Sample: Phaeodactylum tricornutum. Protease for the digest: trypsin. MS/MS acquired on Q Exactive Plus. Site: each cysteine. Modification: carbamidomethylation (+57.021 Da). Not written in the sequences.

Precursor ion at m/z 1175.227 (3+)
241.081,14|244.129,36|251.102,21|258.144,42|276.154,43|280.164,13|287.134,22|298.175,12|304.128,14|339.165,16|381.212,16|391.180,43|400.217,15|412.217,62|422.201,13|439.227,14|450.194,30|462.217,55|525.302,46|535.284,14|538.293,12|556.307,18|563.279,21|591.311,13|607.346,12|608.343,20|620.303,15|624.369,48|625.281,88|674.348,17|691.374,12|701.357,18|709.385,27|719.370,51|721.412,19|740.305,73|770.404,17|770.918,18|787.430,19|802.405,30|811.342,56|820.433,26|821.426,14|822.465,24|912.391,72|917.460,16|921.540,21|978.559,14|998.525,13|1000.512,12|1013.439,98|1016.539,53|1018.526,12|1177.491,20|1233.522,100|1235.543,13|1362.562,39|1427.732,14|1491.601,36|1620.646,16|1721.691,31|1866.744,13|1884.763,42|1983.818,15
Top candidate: YSAQLGVTPVPSLNLVYTEEEGYTTADYADEK
Probability: 0.99
Not ruled out: nothing close
Mods: none
Chemical formula: C157H235N35O57
Share of listed intensity explained: 77%
Bond coverage: 23 of 31
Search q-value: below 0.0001
Protein: sulfate adenylyltransferase (PHATRDRAFT_42282, B7GA44)
Taxon: Phaeodactylum tricornutum
Fragment annotation:
b2: 251.102
y2-18: 258.144
y2: 276.154
int VTP-18: 280.164
int SAQ: 287.134
int VTP: 298.175
b3-18: 304.128
int PVPS: 381.212
y3: 391.180
int SAQL: 400.217
int PSLN: 412.217
a4: 422.201
b4: 450.194
y4: 462.217
int PSLNL: 525.302
a5: 535.284
b5: 563.279
b6: 620.303
int PSLNLV: 624.369
y5: 625.281
a7: 691.374
b7-18: 701.357
b7: 719.370
y6: 740.305
b8-18: 802.405
y7: 811.342
y8: 912.391
b9: 917.460
b10-18: 998.525
y9: 1013.439
b10: 1016.539
y11: 1233.522
y12: 1362.562
b14: 1427.732
y13: 1491.601
y14: 1620.646
y15: 1721.691
y16-18: 1866.744
y16: 1884.763
y17: 1983.818